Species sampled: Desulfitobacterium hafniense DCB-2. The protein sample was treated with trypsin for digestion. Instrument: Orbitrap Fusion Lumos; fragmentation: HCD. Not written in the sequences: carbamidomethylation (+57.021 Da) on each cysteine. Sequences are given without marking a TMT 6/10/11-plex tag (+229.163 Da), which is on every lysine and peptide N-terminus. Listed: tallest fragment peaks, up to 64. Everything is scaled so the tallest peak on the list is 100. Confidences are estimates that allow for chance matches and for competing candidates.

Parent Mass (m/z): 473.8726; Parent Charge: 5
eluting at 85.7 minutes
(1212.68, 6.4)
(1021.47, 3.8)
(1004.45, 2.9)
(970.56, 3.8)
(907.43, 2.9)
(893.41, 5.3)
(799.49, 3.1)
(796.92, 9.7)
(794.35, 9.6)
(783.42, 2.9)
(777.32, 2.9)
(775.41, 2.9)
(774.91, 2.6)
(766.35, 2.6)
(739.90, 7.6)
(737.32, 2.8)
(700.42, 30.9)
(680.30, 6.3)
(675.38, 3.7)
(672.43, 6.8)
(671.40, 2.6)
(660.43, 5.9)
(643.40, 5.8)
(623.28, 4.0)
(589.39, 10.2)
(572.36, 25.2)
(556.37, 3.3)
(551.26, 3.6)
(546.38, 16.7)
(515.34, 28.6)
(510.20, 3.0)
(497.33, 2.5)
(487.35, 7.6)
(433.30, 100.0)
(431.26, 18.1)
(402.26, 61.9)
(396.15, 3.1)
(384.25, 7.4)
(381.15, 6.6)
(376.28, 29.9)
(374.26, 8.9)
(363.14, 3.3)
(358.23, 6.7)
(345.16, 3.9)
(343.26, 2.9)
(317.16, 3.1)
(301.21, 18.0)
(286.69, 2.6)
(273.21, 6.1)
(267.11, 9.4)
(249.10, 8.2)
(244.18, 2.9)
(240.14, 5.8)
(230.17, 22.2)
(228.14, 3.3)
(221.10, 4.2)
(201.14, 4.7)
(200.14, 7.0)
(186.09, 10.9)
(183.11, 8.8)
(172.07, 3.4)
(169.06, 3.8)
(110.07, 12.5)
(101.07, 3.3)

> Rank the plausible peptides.
* ATIGQVGNLEHENINIGK, near certain, 99%

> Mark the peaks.
101.07,Q immonium
110.07,H immonium
172.07,internal GN
186.09,internal GQ
200.14,internal QV-CO
228.14,internal QV
230.17,cleaved tag
249.10,internal EH-H2O
267.11,internal EH
273.21,a1
301.21,b1
363.14,internal HEN-H2O
374.26,a2
376.28,y1
381.15,internal HEN
384.25,b2-H2O
396.15,internal EHE
402.26,b2
433.30,y2
487.35,a3
497.33,b3-H2O
510.20,internal EHEN
515.34,b3
546.38,y3
572.36,b4
643.40,y4-NH3
660.43,y4
672.43,a5
675.38,b11²⁺
700.42,b5
739.90,b12²⁺
775.41,y12-NH3²⁺
796.92,b13²⁺
799.49,b6
970.56,b8
1212.68,b10

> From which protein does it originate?
Large ribosomal subunit protein uL2 (rplB, B8G1W9), residues 190 to 207.

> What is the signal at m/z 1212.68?
mz=1212.68; ion=b10; description=the first 10 residues (ATIGQVGNLE), charge 1+